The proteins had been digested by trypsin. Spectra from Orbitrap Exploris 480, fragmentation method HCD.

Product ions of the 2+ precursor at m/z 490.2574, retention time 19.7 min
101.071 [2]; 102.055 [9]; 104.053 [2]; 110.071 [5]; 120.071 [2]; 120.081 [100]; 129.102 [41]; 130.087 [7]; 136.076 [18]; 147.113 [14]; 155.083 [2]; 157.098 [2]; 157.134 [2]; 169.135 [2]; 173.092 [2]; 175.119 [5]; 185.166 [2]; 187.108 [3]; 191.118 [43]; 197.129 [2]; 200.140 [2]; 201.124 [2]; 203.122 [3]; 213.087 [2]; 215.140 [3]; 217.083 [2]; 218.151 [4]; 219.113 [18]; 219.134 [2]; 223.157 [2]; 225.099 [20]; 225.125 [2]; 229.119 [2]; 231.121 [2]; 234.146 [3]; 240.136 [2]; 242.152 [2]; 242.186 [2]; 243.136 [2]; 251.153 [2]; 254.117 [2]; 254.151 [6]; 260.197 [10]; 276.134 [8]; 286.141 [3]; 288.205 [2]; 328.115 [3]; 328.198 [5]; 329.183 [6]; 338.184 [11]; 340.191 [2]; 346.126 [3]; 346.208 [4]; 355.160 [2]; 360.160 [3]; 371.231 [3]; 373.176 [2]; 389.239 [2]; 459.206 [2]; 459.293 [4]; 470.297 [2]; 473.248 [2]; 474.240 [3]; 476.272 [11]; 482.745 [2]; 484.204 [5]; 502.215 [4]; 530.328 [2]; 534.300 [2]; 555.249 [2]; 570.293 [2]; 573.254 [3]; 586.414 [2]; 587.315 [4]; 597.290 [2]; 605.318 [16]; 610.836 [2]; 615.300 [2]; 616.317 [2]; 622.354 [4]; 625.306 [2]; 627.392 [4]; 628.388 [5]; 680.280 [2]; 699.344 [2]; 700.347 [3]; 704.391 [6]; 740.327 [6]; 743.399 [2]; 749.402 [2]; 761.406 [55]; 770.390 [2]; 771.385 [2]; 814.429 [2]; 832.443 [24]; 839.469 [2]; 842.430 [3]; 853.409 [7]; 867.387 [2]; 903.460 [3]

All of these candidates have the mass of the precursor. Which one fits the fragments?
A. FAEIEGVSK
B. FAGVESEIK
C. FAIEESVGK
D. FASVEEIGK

Option B, FAGVESEIK. The counts of b and y ions that match are 5 for A, 9 for B, 4 for C and 4 for D.

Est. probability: 90%
Explained peaks:
102.055  imm. E
120.081  imm. F
129.102  y1-H2O
130.087  y1-NH3
147.113  y1
157.098  int GV
191.118  a2
201.124  int VE-CO
215.140  int EI-CO
217.083  int ES
219.113  b2
225.125  int EI-H2O
229.119  int VE
242.186  y2-H2O
243.136  int EI
260.197  y2
276.134  b3
286.141  int GVE
328.115  int ESE-H2O
346.126  int ESE
371.231  y3-H2O
389.239  y3
459.206  int ESEI
476.272  y4
605.318  y5
743.399  y7-H2O
761.406  y7
814.429  y8-H2O
832.443  y8